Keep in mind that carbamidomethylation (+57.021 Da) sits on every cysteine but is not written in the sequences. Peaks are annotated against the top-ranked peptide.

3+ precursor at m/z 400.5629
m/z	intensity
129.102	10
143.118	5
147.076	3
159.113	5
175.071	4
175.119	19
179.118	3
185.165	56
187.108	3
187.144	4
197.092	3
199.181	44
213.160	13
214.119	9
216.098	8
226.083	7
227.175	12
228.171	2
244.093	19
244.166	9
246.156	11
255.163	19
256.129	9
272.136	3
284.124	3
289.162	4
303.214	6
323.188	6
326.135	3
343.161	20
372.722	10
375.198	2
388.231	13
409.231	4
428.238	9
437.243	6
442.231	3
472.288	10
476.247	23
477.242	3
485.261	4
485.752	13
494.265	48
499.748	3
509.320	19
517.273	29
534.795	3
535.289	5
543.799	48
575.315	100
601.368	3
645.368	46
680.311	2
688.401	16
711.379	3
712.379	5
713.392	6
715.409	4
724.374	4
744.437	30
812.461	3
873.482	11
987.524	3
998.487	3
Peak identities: 175.119 (y1); 289.162 (y2); 388.231 (y3); 517.273 (y4); 645.368 (y5); 323.188 (y5++); 744.437 (y6); 372.722 (y6++); 873.482 (y7); 437.243 (y7++); 987.524 (y8); 494.265 (y8++); 543.799 (y9++); 213.160 (b2); 272.136 (y2-NH3); 428.238 (y7-H2O++); 485.261 (y8-H2O++); 485.752 (y8-NH3++); 534.795 (y9-H2O++); 535.289 (y9-NH3++); 185.165 (a2); 214.119 (internal VN); 216.098 (internal NE-CO); 226.083 (internal NE-H2O); 228.171 (internal VK); 244.093 (internal NE); 343.161 (internal VNE); 442.231 (internal VNEV)
Potential peptides:
1) IVNEVKEVNR: 99%
Modifications: none; Molecular formula: C51H90N16O17; Calculated monoisotopic mass: 1198.6670 Da; Mass error: -0.1 ppm; Backbone bonds with an ion: 9 of 9; Protein's organism: Dehalococcoides mccartyi; Precursor neutral mass: 1198.667 Da

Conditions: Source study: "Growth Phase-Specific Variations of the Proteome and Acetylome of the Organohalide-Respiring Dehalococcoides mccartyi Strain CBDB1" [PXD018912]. The sample derives from Dehalococcoides mccartyi CBDB1. Cleaved with trypsin.